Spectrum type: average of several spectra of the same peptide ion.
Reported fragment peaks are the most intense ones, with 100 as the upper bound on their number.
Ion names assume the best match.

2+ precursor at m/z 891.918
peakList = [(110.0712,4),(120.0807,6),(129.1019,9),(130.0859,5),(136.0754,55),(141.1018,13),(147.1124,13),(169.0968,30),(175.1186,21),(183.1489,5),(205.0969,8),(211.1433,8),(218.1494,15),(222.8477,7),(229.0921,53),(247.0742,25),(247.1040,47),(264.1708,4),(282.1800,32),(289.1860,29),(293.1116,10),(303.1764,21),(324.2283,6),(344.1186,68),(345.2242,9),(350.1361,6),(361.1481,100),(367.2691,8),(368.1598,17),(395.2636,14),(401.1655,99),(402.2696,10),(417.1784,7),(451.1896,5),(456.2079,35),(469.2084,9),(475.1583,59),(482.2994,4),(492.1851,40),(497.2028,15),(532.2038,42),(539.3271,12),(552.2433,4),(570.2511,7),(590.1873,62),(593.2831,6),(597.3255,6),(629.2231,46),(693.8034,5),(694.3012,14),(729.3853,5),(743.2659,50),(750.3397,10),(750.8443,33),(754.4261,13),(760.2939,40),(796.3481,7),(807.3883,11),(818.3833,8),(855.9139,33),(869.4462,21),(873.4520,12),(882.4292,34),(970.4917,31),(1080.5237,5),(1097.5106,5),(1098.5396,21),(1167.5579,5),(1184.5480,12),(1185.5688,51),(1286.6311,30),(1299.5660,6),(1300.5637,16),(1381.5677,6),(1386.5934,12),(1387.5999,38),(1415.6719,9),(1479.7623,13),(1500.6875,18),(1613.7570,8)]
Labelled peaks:
110.07  imm. H
120.08  imm. F
129.10  y1-18
130.09  y1-17
136.08  imm. Y
147.11  y1
205.10  b2
218.15  y2
289.19  y3
350.14  int GYE
368.16  b3
402.27  y4
469.21  a4
497.20  b4
539.33  y5
754.43  y7
818.38  y15^2
869.45  y8
970.49  y9
1286.63  y12
1381.57  b12
1415.67  y13
Match: FGYETSQTDSQHIAAK, almost certain, 99%
Calculated monoisotopic mass: 1781.8220 Da; Explained intensity: 19%; Source protein: 2,3-diketo-L-gulonate-binding periplasmic protein YiaO (yiaO, P37676); Residues: 30-45; Taxon: Escherichia coli; Order not fixed by the main ion series: T5-Q7, S10-Q11

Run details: Origin (species): Escherichia coli. MS2 fragmentation method: HCD.